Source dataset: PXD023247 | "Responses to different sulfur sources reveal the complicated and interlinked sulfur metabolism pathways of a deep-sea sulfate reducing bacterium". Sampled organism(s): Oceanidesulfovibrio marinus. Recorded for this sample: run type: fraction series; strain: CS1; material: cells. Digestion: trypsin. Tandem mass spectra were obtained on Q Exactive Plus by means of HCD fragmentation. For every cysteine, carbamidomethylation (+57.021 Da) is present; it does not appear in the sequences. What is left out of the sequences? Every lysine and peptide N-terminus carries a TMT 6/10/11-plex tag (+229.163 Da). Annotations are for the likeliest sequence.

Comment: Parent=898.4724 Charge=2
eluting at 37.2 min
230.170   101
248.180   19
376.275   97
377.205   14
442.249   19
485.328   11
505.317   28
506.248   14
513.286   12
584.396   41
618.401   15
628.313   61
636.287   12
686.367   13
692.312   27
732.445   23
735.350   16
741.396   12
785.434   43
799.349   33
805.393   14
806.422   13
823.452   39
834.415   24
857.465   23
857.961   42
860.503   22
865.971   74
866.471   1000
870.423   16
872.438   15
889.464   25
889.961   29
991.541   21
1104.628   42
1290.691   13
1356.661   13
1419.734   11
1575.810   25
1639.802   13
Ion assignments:
  376.275 y1 +K
  505.317 y2 +E
  618.401 y3 +L
  732.445 y4 +N
  860.503 y5 +Q
  991.541 y6 +M
  1104.628 y7 +L
  1290.691 y9 +AD
  1419.734 y10 +E
  377.205 b1 +M[+15.9949]
  506.248 b2 +E
  692.312 b4 +AD
  805.393 b5 +L
  442.249 b2-CH4SO
  513.286 b3-CH4SO
  628.313 b4-CH4SO
  741.396 b5-CH4SO
  872.438 b6-CH4SO
  1356.661 b10-CH4SO
  866.471 p-CH4SO++
  889.464 p-H2O++
  889.961 p-NH3++
  230.170 intact tag
Candidates:
- M[+15.9949]EADLMQNLEK (99%)
Calculated mass: 1794.9262 Da; Precursor error: +2.3 ppm; Matched intensity: 78%; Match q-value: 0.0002; Precursor neutral mass: 1794.930 Da; Order not fixed by the main ion series: A3-D4